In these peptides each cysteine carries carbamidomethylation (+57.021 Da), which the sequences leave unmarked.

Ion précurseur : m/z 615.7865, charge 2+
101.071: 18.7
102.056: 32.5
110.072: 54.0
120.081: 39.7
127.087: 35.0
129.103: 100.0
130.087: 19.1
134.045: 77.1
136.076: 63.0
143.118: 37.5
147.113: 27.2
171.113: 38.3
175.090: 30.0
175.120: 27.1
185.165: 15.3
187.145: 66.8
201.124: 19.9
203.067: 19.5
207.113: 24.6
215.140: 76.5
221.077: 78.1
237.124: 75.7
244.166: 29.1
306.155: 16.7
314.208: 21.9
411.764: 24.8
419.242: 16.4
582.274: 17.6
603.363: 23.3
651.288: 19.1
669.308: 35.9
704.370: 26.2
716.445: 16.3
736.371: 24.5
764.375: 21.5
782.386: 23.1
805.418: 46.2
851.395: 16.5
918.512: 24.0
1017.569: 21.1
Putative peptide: AMLEHSLVESD
Conf.: firm, 99%
Calculated monoisotopic mass: 1229.5598 Da
Precursor error: -1.1 ppm
Explained intensity: 29%
Protein: Serine hydroxymethyltransferase, cytosolic (for, P34898)
Residues: 12-22
Organism: Neurospora crassa
Residues the ladder does not order: A1-H5, V8-E9
Fragment annotation: 102.056 imm. E, 110.072 imm. H, 134.045 y1, 175.090 a2, 203.067 y2-18, 221.077 y2, 582.274 b5, 651.288 b6-18, 669.308 b6, 764.375 b7-18, 782.386 b7

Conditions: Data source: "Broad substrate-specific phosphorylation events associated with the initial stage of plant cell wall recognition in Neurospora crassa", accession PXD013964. The biological source of the sample is Neurospora crassa. Sample conditions: strain: FGSC 2489; genotype: wild type; medium: Vogel's salts, pre-grown on 2% sucrose; treatment: cellobiose; dose: 0.5%; time: 2 minute. The proteins were cleaved with trypsin. MS/MS acquired on Q Exactive.